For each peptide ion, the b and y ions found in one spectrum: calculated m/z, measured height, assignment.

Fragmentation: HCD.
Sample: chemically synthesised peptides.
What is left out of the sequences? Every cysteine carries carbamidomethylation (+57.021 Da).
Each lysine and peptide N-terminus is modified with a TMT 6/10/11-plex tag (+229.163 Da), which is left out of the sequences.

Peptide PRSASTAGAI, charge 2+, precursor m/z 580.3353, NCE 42
132.102 [45%] = y1+
203.139 [20%] = y2+
260.160 [2%] = y3+
364.716 [10%] = b5++
415.240 [35%] = b6++
450.759 [37%] = b7++
479.269 [100%] = b8++
514.788 [20%] = b9++
570.356 [3%] = b3+
728.425 [6%] = b5+
829.473 [12%] = b6+
900.510 [11%] = b7+
957.531 [37%] = b8+
1028.569 [8%] = b9+

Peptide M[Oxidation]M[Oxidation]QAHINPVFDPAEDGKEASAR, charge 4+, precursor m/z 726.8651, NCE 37
175.119 [5%] = y1+
246.156 [1%] = y2+
333.188 [1%] = y3+
377.206 [1%] = b1+
404.225 [5%] = y4+
430.701 [22%] = b5++
453.907 [1%] = y11+++
474.277 [28%] = y7++
487.243 [3%] = b6++
531.791 [5%] = y8++
544.265 [11%] = b7++
592.791 [2%] = b8++
606.646 [2%] = y15+++
631.831 [2%] = y10++
642.326 [2%] = b9++
652.300 [4%] = b3+
680.357 [100%] = y11++
723.337 [13%] = b4+
737.870 [7%] = y12++
773.373 [2%] = b11++
811.405 [17%] = y13++
860.396 [5%] = b5+
860.939 [5%] = y14++
909.465 [34%] = y15++
947.547 [6%] = y7+
966.487 [15%] = y16++
973.480 [2%] = b6+
1023.029 [3%] = y17++
1062.574 [2%] = y8+
1087.523 [1%] = b7+
1191.617 [2%] = y9+
1262.654 [1%] = y10+
1359.707 [9%] = y11+
1474.734 [2%] = y12+
1621.802 [2%] = y13+

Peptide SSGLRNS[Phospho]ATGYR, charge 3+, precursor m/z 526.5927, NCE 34
175.119 [100%] = y1+
317.202 [5%] = b1+
338.182 [8%] = y2+
365.724 [83%] = b5++
395.204 [38%] = y3+
404.234 [7%] = b2+
422.746 [56%] = b6++
461.256 [67%] = b3+
496.251 [70%] = y4+
506.245 [23%] = b7++
567.289 [99%] = y5+
574.340 [45%] = b4+
620.798 [11%] = b10++
702.330 [13%] = b11++

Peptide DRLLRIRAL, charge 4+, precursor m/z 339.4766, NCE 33
132.102 [18%] = y1+
180.124 [2%] = y3++
203.139 [8%] = y2+
251.153 [61%] = b2++
295.194 [35%] = b5+++
307.695 [16%] = b3++
314.716 [39%] = y5++
332.889 [5%] = b6+++
337.570 [45%] = y8+++
345.197 [66%] = b1+
359.240 [43%] = y3+
364.237 [22%] = b4++
371.258 [100%] = y6++
384.922 [18%] = b7+++
408.601 [41%] = b8+++
427.800 [36%] = y7++
442.287 [7%] = b5++
472.324 [28%] = y4+
498.829 [22%] = b6++
612.399 [7%] = b8++

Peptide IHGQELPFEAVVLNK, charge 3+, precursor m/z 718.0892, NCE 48
240.660 [17%] = b2++
269.171 [7%] = b3++
333.200 [65%] = b4++
343.254 [40%] = b1+
376.276 [38%] = y1+
397.722 [100%] = b5++
454.264 [41%] = b6++
480.313 [43%] = b2+
490.319 [59%] = y2+
502.790 [7%] = b7++
537.335 [30%] = b3+
576.324 [2%] = b8++
603.403 [45%] = y3+
665.393 [33%] = b4+
702.471 [28%] = y4+
794.436 [65%] = b5+
801.540 [5%] = y5+
872.577 [5%] = y6+
907.520 [43%] = b6+
1001.619 [2%] = y7+
1280.684 [2%] = b9+

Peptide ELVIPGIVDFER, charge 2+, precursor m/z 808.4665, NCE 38
175.119 [38%] = y1+
304.162 [4%] = y2+
359.213 [54%] = b1+
451.230 [74%] = y3+
472.297 [62%] = b2+
566.257 [6%] = y4+
571.365 [100%] = b3+
665.325 [3%] = y5+
684.449 [74%] = b4+
778.409 [2%] = y6+
781.502 [1%] = b5+
835.431 [5%] = y7+
838.524 [12%] = b6+
932.484 [57%] = y8+
951.608 [5%] = b7+
1045.568 [16%] = y9+
1050.676 [2%] = b8+
1144.636 [12%] = y10+
1165.703 [5%] = b9+
1257.720 [12%] = y11+
1441.814 [2%] = b11+

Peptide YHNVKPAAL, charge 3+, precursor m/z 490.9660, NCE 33
132.102 [3%] = y1+
203.139 [4%] = y2+
265.650 [7%] = b2++
274.176 [2%] = y3+
322.671 [39%] = b3++
371.229 [23%] = y4+
372.206 [8%] = b4++
393.234 [5%] = b1+
530.292 [14%] = b2+
550.834 [100%] = b5++
634.879 [3%] = b7++
644.335 [5%] = b3+
670.398 [3%] = b8++
728.487 [10%] = y5+
743.404 [3%] = b4+
827.555 [1%] = y6+